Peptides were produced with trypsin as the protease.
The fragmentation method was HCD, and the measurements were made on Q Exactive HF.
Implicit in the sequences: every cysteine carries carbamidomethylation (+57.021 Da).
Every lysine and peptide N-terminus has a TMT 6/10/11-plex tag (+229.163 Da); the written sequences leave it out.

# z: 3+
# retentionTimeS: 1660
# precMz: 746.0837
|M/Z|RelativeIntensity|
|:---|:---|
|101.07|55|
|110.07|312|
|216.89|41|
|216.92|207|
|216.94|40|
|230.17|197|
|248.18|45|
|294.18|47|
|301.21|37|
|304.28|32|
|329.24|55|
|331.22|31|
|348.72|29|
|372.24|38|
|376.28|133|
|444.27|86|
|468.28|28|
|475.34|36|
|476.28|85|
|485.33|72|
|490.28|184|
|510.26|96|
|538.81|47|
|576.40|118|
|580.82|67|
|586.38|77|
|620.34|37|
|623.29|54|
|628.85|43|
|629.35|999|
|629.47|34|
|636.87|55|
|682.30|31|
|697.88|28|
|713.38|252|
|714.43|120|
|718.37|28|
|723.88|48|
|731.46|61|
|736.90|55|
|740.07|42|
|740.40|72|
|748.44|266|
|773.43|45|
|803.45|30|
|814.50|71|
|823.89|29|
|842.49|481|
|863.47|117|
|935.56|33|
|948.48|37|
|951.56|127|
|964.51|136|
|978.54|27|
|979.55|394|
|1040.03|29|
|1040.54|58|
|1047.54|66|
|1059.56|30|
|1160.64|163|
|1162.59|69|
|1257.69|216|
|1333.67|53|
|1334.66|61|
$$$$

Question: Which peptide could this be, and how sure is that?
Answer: AALTQQHPPVTN(+0.98)GDTVK
Reliability: 99%

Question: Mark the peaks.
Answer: y1 at 376.28, y2 at 475.34, y3 at 576.40, y5 at 748.44, y6 at 863.47, y7 at 964.51, y9 at 1160.64, y9^2+ at 580.82, y10 at 1257.69, y10^2+ at 629.35, y11^2+ at 697.88, b1 at 301.21, b2 at 372.24, b3 at 485.33, b4 at 586.38, b5 at 714.43, b6 at 842.49, b7 at 979.55, b7^2+ at 490.28, b8^2+ at 538.81, b10^2+ at 636.87, b13^2+ at 773.43, y10-H2O^2+ at 620.34, a6 at 814.50, a7 at 951.56, int PPV at 294.18, int PPVTN(+0.98) at 510.26, imm. Q at 101.07, imm. H at 110.07, tag ion at 230.17

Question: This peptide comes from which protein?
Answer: Cyclic AMP-dependent transcription factor ATF-2 (Atf2, Q00969), residues 262 to 278.

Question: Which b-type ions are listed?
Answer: b1, b2, b3, b4, b5, b6, b7, b8, b10 and b13.

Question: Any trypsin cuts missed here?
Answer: Zero missed sites.